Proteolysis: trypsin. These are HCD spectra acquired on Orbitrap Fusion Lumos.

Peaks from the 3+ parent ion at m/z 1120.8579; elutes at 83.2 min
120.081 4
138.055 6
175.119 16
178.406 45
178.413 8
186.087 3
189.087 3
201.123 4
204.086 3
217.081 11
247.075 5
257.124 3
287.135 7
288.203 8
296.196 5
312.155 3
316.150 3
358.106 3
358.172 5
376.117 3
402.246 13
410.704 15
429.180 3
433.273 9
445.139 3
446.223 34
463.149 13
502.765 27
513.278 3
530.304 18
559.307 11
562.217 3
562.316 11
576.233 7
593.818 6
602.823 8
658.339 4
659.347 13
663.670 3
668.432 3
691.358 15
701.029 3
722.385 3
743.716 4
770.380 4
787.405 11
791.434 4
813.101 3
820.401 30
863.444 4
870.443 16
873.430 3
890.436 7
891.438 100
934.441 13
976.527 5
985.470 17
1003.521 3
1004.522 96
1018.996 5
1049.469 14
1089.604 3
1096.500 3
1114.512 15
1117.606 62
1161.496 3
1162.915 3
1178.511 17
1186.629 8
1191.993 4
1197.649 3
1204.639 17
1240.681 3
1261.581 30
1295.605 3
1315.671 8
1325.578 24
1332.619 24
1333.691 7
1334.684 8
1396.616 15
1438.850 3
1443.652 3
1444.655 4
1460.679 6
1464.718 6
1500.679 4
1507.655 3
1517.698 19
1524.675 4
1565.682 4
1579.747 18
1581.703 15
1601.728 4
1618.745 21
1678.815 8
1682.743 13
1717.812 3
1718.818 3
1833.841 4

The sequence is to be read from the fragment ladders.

The neutral mass calculated from the precursor m/z 1120.8579 and charge 3+ is 3359.552 Da.

Starting from water plus a proton (19.018), the y series reads from the C-terminus:
y1 175.119: +156.101 = R
y2 288.203: +113.084 = L/I
y3 402.246: +114.043 = N
y4 530.304: +128.058 = Q
y5 659.347: +129.043 = E
y6 787.405: +128.058 = Q
y7 934.441: +147.036 = M(+15.99)
y8 1049.469: +115.028 = D
y9 1178.511: +129.042 = E
y10 1325.578: +147.067 = F
y11 1396.616: +71.038 = A
y12 1524.675: +128.059 = Q
y13 1581.703: +57.028 = G
y14 1682.743: +101.040 = T
From the last y ion to the whole peptide (MH+): 1677.82 = unidentified residues

b-ion ladder, read starting at the N-terminus, from a single proton (1.007):
b1 433.273: +432.266 = Q with the terminal +304.21
b2 562.316: +129.043 = E
b3 691.358: +129.042 = E
b4 820.401: +129.043 = E
b5 891.438: +71.037 = A
b6 1004.522: +113.084 = L/I
b7 1117.606: +113.084 = L/I
b8 1204.639: +87.033 = S
b9 1333.691: +129.052 = E
b10 1464.718: +131.027 = M
b11 1579.747: +115.029 = D
b12 1678.815: +99.068 = V

(tmtpro)-QEEEALLSEMDVTGQAFEDM(ox)QEQNIR, calculated mass 3359.546 Da, is the peptide that was matched. The steps do not tell L from I, so the letters chosen there are not shown by the ladders.

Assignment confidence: 0.99
Peak annotations: 120.081 (immonium F); 175.119 (y1); 186.087 (int(GQ)); 189.087 (int(SE-CO)); 201.123 (int(LS)); 217.081 (int(SE)); 247.075 (int(MD)); 257.124 (int(GQA)); 287.135 (int(TGQ)); 288.203 (y2); 316.150 (int(DVT)); 358.106 (int(EMD-H2O)); 358.172 (int(TGQA)); 376.117 (int(EMD)); 402.246 (y3); 433.273 (b1); 463.149 (int(SEMD)); 513.278 (y4-NH3); 530.304 (y4); 562.316 (b2); 659.347 (y5); 691.358 (b3); 770.380 (y6-NH3); 787.405 (y6); 820.401 (b4); 863.444 (a5); 870.443 (y7-CH4SO); 873.430 (b5-H2O); 891.438 (b5); 934.441 (y7); 976.527 (a6); 985.470 (y8-CH4SO); 1004.522 (b6); 1049.469 (y8); 1089.604 (a7); 1114.512 (y9-CH4SO); 1117.606 (b7); 1178.511 (y9); 1186.629 (b8-H2O); 1204.639 (b8); 1261.581 (y10-CH4SO); 1315.671 (b9-H2O); 1325.578 (y10); 1332.619 (y11-CH4SO); 1333.691 (b9); 1334.684 (b9 13C); 1396.616 (y11); 1460.679 (y12-CH4SO); 1464.718 (b10); 1507.655 (y12-NH3); 1517.698 (y13-CH4SO); 1524.675 (y12); 1579.747 (b11); 1581.703 (y13); 1618.745 (y14-CH4SO); 1678.815 (b12); 1682.743 (y14); 1717.812 (y15-CH4SO); 1718.818 (y15-CH4SO 13C)